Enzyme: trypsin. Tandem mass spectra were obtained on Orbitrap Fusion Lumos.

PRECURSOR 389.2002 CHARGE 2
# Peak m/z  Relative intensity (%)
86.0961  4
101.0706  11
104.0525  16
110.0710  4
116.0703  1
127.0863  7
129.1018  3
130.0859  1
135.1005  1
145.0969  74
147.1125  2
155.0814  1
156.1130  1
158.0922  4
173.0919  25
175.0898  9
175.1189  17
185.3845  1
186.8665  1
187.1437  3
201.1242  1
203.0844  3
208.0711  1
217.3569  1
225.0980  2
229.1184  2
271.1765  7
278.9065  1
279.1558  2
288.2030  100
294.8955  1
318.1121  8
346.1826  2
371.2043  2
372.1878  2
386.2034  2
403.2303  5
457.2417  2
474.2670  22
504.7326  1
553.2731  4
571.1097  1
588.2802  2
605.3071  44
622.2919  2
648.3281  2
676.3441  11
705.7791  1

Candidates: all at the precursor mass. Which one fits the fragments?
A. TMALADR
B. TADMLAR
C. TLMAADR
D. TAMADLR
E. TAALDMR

TAMADLR, candidate D. Matched b and y ion counts: 3 for A, 4 for B, 3 for C, 7 for D and 4 for E.

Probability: 99%
Matched peaks: Imm-L/I = 86.0961, Imm-M = 104.0525, a2 = 145.0969, b2-H2O = 155.0814, y1-NH3 = 158.0922, b2 = 173.0919, internal AM-CO = 175.0898, y1 = 175.1189, internal DL-CO = 201.1242, internal AM = 203.0844, internal DL = 229.1184, y2-NH3 = 271.1765, y2 = 288.2030, internal MAD = 318.1121, y3-NH3 = 386.2034, y3 = 403.2303, y4-NH3 = 457.2417, y4 = 474.2670, y5-NH3 = 588.2802, y5 = 605.3071, y6 = 676.3441